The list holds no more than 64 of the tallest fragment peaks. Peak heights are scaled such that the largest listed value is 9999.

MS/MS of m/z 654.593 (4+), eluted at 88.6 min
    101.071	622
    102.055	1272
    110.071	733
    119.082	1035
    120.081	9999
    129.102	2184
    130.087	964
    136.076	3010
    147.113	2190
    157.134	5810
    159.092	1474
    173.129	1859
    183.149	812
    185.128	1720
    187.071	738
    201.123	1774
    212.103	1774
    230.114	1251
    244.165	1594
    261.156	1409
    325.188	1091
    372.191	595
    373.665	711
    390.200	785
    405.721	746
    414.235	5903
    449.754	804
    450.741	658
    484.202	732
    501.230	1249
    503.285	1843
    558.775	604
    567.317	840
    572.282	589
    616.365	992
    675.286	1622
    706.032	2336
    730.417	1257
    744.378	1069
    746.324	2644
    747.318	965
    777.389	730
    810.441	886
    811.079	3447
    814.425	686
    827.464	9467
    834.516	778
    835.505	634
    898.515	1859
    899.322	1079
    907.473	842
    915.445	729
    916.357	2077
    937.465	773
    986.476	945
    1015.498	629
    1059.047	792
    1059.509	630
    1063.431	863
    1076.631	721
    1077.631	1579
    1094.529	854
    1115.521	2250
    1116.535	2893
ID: AITVDPIRGNLYWTDWNREAPK
Posterior probability: 90%
Chemical formula: C119H179N33O34
Calculated monoisotopic mass: 2614.3292 Da
Share of listed intensity explained: 31%
Bond coverage: 9 of 21
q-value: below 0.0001
Order not shown by the fragments: A1-I2, P6-W13, W16-A20
Assigned peaks: a2 157.134, y20(3+) 811.079, immonium Y 136.076, y9 1116.535, y17(3+) 706.032, y1 147.113, y1-H2O 129.102, b2 185.128, y2 244.165, immonium W 159.092, immonium E 102.055, y18(3+) 744.378, y1-NH3 130.087, b11-NH3(2+) 567.317, y19(3+) 777.389, y7(2+) 450.741, y8 1015.498, y9(2+) 558.775
Likely co-fragmented peptide: DATNVGDEGGFAPNILENK/3 at m/z 654.32, with b2 187.071, y2 261.156, y3 390.200, b5 501.230, y4 503.285, y5 616.365, y7 827.464, b11 1063.431

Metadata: Sampled organism(s): Mus musculus. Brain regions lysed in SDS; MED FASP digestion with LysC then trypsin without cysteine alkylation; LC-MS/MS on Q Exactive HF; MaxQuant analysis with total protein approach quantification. Recorded for this sample: strain: C57BL/10J; extract: SDS lysate, MED FASP LysC and trypsin digest. Proteolysis was carried out with trypsin. MS/MS on Q Exactive HF, fragmentation by HCD.